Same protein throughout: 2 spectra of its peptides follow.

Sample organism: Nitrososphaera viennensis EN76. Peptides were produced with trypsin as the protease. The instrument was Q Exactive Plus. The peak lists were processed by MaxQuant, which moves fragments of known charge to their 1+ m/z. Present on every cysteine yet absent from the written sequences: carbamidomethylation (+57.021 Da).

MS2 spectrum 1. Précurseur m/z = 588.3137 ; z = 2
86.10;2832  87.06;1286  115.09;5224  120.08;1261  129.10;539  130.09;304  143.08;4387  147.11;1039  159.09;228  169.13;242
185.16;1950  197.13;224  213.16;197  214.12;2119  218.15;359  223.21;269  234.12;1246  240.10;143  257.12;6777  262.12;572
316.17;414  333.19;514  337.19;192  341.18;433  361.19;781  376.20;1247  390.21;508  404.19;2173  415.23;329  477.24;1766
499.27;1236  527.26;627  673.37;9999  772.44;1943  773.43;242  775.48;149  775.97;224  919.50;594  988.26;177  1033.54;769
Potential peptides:
1) (+43.01)-VNFVPVSGWK (confidence 85%)
2) none of these (confidence 15%)
Matched peaks:
* 147.11 = y1
* 333.19 = y2
* 390.21 = y3
* 477.24 = y4
* 673.37 = y6
* 337.19 = y6++
* 772.44 = y7
* 919.50 = y8
* 1033.54 = y9
* 143.08 = b1
* 257.12 = b2
* 404.19 = b3
* 129.10 = y1-H2O
* 130.09 = y1-NH3
* 316.17 = y2-NH3
* 240.10 = b2-NH3
* 115.09 = a1
* 376.20 = a3
* 169.13 = VP-CO internal
* 197.13 = VP internal
* 234.12 = NF-CO internal
* 262.12 = NF internal
* 341.18 = PVSG internal
* 361.19 = NFV internal
* 527.26 = PVSGW internal
* 87.06 = Imm-N
* 120.08 = Imm-F
* 159.09 = Imm-W

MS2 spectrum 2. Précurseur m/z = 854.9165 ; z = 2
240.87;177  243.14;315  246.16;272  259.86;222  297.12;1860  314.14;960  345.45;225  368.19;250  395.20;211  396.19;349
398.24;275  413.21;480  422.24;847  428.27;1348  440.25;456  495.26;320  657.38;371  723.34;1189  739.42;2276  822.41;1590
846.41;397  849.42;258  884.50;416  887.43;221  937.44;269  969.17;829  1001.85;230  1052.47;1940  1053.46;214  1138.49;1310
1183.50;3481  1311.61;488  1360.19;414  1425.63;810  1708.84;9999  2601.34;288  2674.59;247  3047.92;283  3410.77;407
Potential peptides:
1) VALNKMDDVGYQEAR (confidence 99%)
Matched peaks:
* 246.16 = y2
* 723.34 = y6
* 822.41 = y7
* 937.44 = y8
* 1052.47 = y9
* 1183.50 = y10
* 1311.61 = y11
* 1425.63 = y12
* 398.24 = b4
* 657.38 = b6
* 887.43 = b8
* 846.41 = p-NH3++
* 1708.84 = p

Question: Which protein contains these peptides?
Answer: Elongation factor 1-alpha (ef1a, A0A060HQ54).

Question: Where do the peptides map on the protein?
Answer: VALNKMDDVGYQEAR (152-166), VNFVPVSGWK (188-197).

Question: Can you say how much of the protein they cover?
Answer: The coverage comes to 25 of 437 residues, or 6%.